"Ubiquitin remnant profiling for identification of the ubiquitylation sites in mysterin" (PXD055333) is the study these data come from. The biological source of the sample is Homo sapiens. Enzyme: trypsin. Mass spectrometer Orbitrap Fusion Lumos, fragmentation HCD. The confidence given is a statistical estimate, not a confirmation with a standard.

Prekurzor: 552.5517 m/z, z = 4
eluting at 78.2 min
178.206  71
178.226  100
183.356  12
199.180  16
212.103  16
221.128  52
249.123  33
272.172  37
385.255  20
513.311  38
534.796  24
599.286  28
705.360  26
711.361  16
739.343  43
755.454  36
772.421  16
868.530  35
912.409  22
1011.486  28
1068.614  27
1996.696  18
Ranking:
1) K[GG]YDAFLASESLIK[GG]QIPR - outside chance
Annotation: 272.172 = y2 | 385.255 = y3 | 513.311 = y4 | 739.343 = b5 | 755.454 = y5 | 868.530 = y6